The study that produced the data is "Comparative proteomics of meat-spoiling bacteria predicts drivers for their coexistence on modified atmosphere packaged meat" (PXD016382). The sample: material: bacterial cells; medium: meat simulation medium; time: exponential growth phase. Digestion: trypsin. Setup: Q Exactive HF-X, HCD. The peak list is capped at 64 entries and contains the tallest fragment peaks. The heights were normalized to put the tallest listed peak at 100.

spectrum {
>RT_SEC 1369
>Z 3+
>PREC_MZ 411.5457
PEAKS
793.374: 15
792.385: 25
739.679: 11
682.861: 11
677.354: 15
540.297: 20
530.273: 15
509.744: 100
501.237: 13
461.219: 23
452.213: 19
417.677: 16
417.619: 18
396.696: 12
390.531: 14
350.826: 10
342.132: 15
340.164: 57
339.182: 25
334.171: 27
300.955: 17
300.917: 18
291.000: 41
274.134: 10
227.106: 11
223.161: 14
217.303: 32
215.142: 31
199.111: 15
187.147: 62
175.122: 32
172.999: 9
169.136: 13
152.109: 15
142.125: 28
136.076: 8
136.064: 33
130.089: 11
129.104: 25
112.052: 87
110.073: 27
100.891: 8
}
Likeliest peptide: LTPEDHEHVR [99%]
Modified residues: none
Matched intensity: 47%
Source protein: Metal ABC transporter ATP-binding protein (RAK27_03920, A0AAW9K237)
Location: 110-119
Species: Carnobacterium maltaromaticum
Measured neutral mass: 1231.615 Da
Fragment ions: y1 = 175.122, y4 = 540.297, y5 = 677.354, y5++ = 339.182, y6 = 792.385, y6++ = 396.696, y7++ = 461.219, y8++ = 509.744, y8+++ = 340.164, b2 = 215.142, y7-H2O++ = 452.213, y8-NH3++ = 501.237, a2 = 187.147, int(PED) = 342.132, immonium H = 110.073